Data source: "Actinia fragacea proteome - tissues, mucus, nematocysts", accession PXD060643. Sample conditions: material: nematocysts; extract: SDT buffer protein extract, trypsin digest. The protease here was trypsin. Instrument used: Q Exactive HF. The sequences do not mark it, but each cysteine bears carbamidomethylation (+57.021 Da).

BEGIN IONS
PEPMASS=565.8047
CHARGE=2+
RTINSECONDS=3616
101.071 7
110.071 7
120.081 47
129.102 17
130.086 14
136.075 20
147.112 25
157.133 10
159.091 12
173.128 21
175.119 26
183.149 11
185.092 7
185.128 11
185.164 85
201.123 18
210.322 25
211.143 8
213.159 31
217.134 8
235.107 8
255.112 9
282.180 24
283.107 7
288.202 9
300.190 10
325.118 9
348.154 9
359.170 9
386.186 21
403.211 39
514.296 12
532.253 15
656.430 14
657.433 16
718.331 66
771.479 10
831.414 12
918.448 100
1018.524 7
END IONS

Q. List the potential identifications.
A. LVSIWEPMR
Assignment confidence: 99%

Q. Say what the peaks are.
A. 159.091 -> W immonium, 173.128 -> int(SI-28), 175.119 -> y1, 185.164 -> a2, 201.123 -> int(SI), 213.159 -> b2, 282.180 -> b3-18, 300.190 -> b3, 386.186 -> y3-17, 403.211 -> y3, 532.253 -> y4, 718.331 -> y5, 831.414 -> y6, 918.448 -> y7

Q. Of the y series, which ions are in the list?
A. y1, y3, y4, y5, y6 and y7.